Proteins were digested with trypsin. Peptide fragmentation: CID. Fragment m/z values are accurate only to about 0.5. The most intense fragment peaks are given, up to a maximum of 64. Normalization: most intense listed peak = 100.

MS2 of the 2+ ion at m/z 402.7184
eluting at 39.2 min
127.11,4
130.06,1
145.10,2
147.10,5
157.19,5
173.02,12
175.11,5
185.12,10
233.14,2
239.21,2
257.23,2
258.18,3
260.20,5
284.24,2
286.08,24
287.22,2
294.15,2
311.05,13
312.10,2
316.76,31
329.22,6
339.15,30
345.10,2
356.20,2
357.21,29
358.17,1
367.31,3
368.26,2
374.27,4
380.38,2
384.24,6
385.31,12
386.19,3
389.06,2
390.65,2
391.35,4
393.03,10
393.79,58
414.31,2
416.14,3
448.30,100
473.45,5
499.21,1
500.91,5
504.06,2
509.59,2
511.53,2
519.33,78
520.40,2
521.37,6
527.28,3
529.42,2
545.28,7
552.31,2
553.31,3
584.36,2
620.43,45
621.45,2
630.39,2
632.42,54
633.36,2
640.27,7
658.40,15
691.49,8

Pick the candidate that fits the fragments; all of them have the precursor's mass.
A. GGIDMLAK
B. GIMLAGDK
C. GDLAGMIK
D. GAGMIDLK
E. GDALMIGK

Chosen: C (GDLAGMIK).

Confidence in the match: 99%
Ions assigned:
- 145.10: a2+
- 147.10: y1+
- 173.02: b2+
- 258.18: a3+
- 260.20: y2+
- 286.08: b3+
- 316.76: y6++
- 329.22: a4+
- 339.15: b4-H2O+
- 357.21: b4+
- 358.17: b4+ 13C
- 391.35: y3+
- 393.79: precursor-H2O++
- 448.30: y4+
- 519.33: y5+
- 520.40: y5+ 13C
- 527.28: b6-H2O+
- 545.28: b6+
- 632.42: y6+
- 633.36: y6+ 13C
- 640.27: b7-H2O+
- 658.40: b7+